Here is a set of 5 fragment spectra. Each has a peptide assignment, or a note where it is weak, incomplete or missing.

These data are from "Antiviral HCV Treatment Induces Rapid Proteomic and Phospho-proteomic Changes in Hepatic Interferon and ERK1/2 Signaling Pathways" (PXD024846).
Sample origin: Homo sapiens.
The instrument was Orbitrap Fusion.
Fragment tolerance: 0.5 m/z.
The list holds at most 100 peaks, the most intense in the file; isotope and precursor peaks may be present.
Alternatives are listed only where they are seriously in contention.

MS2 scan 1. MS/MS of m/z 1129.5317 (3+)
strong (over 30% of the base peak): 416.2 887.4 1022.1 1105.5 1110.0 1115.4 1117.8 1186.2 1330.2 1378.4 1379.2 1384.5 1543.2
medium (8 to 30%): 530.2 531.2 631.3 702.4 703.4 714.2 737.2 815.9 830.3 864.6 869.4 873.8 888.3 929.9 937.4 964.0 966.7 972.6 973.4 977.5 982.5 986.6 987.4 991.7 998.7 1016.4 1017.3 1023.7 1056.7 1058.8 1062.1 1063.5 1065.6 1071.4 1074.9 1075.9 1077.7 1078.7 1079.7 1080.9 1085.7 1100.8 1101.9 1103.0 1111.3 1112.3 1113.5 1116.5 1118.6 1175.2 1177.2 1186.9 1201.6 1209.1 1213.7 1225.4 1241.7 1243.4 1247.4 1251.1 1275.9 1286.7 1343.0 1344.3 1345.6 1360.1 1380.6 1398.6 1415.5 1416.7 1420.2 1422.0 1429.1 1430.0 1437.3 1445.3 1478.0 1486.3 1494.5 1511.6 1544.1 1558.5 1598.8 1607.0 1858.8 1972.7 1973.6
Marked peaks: y3 +LQR = 416.2, y4 +N = 530.2, y5 +T = 631.3, y6 +A = 702.4, y7 +Q = 830.3, y8 +G = 887.4, y9 +E = 1016.4, y10 +V = 1115.4, y13 +ATQ = 1415.5, b4 = 737.2, b14²⁺ = 873.8, b15 +L = 1858.8, b15²⁺ = 929.9, b16²⁺ +L = 986.6, b17²⁺ +A = 1022.1, b20²⁺ +TQV = 1186.2, b23²⁺ +EGQ = 1343.0, b25²⁺ +AT = 1429.1, b26²⁺ +N = 1486.3, b27²⁺ +L = 1543.2, b28²⁺ +Q = 1607.0, y13-NH3 = 1398.6, b16-H3PO4²⁺ = 937.4, b16-H2O²⁺ = 977.5, b18-H2O²⁺ = 1063.5, b21-H3PO4²⁺ = 1201.6, b25-H2O²⁺ = 1420.2, b26-H3PO4²⁺ = 1437.3, b24²⁺ or b11 = 1378.4, y8 M+1 = 888.3, y9 M+1 = 1017.3, y10 M+1 = 1116.5, y13 M+1 = 1416.7
Proposed sequence: (tmt)-EAM(ox)C(cam)PGVSGEDSS(ph)LLLATQVEGQATNLQR
Confidence in the match: uncertain, 60%
Alternative assignments: (tmt)-EAM(ox)C(cam)PGVSGEDS(ph)SLLLATQVEGQATNLQR (outside chance, 35%)
Positional isomers that this scan does not fully resolve.

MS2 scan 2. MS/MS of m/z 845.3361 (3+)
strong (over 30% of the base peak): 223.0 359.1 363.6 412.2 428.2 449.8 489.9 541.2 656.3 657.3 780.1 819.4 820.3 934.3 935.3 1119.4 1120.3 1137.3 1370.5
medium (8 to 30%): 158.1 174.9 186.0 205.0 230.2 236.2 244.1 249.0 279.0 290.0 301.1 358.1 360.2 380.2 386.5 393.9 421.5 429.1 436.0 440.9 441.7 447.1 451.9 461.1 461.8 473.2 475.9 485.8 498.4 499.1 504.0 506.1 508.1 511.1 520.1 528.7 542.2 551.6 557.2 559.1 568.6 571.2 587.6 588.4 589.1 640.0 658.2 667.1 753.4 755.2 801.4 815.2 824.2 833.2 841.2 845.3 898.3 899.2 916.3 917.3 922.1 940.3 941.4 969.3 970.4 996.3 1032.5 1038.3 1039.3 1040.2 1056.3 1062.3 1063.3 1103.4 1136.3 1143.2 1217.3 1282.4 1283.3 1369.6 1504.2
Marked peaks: y3 +PSR = 359.1, y7 = 917.3, y8 +D = 1032.5, y10 +GQ = 1217.3, b1 +(tmt)-Q = 358.1, b2 +D = 473.2, b4 +DS(ph) = 755.2, y1-NH3 = 158.1, y2-H2O = 244.1, y4-H3PO4 = 428.2, y5-H3PO4 = 541.2, y6-H3PO4 = 656.3, y7-H3PO4 = 819.4, y12-H3PO4 = 1369.6, b3-NH3 = 571.2, b4-H3PO4 = 657.3, b18²⁺ or b9-NH3 = 1137.3, y3 M+1 = 360.2, y4-H3PO4 M+1 = 429.1, y5-H3PO4 M+1 = 542.2, b4-H3PO4 M+1 = 658.2, y7-H3PO4 M+1 = 820.3
Proposed sequence: (tmt)-QDDS(ph)PSGASYGQDYDLS(ph)PSR
Confidence in the match: favoured, 80%
Alternative assignments: (tmt)-QDDSPS(ph)GASYGQDYDLS(ph)PSR (outside chance, 10%); (tmt)-QDDS(ph)PSGASYGQDYDLSPS(ph)R (outside chance, 5%)
Positional isomers that this scan does not fully resolve.

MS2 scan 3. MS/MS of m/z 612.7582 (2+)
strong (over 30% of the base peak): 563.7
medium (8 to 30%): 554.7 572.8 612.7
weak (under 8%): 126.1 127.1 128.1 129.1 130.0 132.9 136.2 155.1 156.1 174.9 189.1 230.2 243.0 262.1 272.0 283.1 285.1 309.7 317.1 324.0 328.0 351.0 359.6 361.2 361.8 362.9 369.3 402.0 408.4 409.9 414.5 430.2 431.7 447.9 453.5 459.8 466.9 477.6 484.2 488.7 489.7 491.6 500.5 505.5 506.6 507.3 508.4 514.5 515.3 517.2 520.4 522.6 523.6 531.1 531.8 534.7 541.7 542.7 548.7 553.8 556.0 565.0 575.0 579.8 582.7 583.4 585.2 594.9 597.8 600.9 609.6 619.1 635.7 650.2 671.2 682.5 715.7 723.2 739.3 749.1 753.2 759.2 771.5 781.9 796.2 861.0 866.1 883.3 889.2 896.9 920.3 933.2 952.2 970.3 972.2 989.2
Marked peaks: b2 +(tmt)-DY = 508.4, b5 +SSG = 739.3, b8-H3PO4 = 952.2, parent-H3PO4²⁺ = 563.7
Proposed sequence: (tmt)-DYSSGGSS(ph)R
Confidence in the match: uncertain, 60%
Alternative assignments: (tmt)-DYSSGGS(ph)SR (outside chance, 35%)
Positional isomers that this scan does not fully resolve.

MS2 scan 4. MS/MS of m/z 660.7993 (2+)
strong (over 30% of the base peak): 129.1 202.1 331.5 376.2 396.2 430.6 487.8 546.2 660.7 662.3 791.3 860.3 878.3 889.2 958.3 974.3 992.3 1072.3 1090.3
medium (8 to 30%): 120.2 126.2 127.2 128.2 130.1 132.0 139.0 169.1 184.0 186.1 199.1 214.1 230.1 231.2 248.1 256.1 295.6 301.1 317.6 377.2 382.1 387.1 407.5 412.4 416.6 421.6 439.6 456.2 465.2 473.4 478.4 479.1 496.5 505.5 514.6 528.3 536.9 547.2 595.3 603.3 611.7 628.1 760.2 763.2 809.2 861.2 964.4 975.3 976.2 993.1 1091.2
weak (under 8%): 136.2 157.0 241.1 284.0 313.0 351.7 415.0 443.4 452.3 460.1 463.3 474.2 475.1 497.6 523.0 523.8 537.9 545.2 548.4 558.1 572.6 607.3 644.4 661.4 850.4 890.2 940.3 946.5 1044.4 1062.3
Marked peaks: y1 +L = 132.0, b2 +(tmt)-TF = 478.4, b4 +S(ph)D = 760.2, b5 +E = 889.2, b6 +S = 976.2, b7 +N = 1090.3, y4-NH3 = 415.0, b2-H2O = 460.1, b5-H3PO4 = 791.3, b6-H3PO4 = 878.3, b6-H2O = 958.3, b7-H3PO4 = 992.3, b7-H2O = 1072.3, parent-H3PO4²⁺ = 611.7, imm F = 120.2, b5 M+1 = 890.2, b7-H3PO4 M+1 = 993.1, b7 M+1 = 1091.2
Proposed sequence: (tmt)-TFS(ph)DESNVL
Confidence in the match: probable, 85%
Alternative assignments: (tmt)-T(ph)FSDESNVL (outside chance, 15%)
Positional isomers that this scan does not fully resolve.
Elemental formula: C51[13C]4H87N11[15N]O23P
Bonds covered: 6 of 8
Order not shown by the fragments: T1-F2, S3-D4

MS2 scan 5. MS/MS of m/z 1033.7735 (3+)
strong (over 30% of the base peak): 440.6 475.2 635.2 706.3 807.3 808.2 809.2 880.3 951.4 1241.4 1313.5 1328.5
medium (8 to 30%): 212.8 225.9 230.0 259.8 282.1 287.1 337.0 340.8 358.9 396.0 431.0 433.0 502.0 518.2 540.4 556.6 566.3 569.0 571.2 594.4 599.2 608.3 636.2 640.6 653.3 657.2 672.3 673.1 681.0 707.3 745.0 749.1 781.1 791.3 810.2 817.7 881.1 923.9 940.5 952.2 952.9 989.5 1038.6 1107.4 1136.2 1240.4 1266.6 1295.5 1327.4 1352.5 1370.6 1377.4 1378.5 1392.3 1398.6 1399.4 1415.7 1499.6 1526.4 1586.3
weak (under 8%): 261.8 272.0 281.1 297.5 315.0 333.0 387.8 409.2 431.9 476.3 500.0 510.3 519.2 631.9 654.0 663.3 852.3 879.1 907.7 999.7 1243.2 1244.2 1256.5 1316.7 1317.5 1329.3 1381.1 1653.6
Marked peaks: y2 +K(tmt)V = 475.2, y3 +C(cam) = 635.2, y4 +A = 706.3, y5 +T = 807.3, b1 +(tmt)-G = 287.1, b4²⁺ +GSY = 297.5, b7 +SQA = 880.3, b7²⁺ = 440.6, b8 +A = 951.4, b11 +SSD = 1240.4, b12 +S = 1327.4, b13 +A = 1398.6, b14 +Q = 1526.4, y7-H3PO4 = 989.5, b5-H2O = 663.3, b6-H2O = 791.3, b10-H2O = 1107.4, a7 = 852.3, y2 M+1 = 476.3, y3 M+1 = 636.2, y4 M+1 = 707.3, b8 M+1 = 952.2, b13 M+1 = 1399.4
Proposed sequence: (tmt)-GGSYSQAASSDSAQGS(ph)DM(ox)S(ph)LTAC(cam)K(tmt)V
Confidence in the match: probable, 90%
Elemental formula: C113[13C]8H199N31[15N]2O53P2S2
Bonds covered: 12 of 24
Order not shown by the fragments: G2-Y4, S5-A7, S9-D11, G15-L20, K24-V25